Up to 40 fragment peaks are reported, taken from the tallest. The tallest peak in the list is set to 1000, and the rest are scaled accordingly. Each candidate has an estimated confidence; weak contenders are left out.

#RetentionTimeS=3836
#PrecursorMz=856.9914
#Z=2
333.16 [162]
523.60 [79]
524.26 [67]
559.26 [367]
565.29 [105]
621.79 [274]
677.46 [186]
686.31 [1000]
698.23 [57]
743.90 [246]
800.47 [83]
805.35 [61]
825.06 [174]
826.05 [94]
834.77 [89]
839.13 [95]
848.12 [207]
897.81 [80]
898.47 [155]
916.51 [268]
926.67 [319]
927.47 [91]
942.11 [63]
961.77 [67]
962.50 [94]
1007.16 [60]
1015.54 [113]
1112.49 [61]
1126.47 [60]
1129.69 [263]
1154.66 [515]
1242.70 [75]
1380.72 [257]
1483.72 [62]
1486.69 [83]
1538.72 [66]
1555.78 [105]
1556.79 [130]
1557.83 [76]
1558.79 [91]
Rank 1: IIDELNVK(tmt)PEGTR
Certainty: 0.99
Mods: a TMT 6/10/11-plex tag on K8
Elemental formula: C72[13C]4H130N19[15N]O24
Calculated mass: 1711.9671 Da
Precursor mass error: +0.6 ppm
Intensity explained: 70%
Cleavages seen: 10 of 12
Source protein: Collagen alpha-3(VI) chain (COL6A3, P12111)
Residues: 862-874
Neutral mass: 1711.968 Da
Explained peaks:
333.16	y3
559.26	y5
565.29	y8++
621.79	y9++
677.46	y10-H2O++
686.31	y10++
698.23	b6
743.90	y11++
800.47	y12++
848.12	precursor-H2O++
898.47	y6-H2O
916.51	y6
1015.54	y7
1112.49	y8-NH3
1129.69	y8
1154.66	b8
1242.70	y9
1380.72	b10
1486.69	y11
1538.72	b12

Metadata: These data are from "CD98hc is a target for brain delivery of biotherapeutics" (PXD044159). The sample originates from Homo sapiens. The protein sample was treated with trypsin for digestion. Instrument used: Orbitrap Fusion. Fragmentation used: CID. Expect fragment mass errors of up to 0.5 m/z.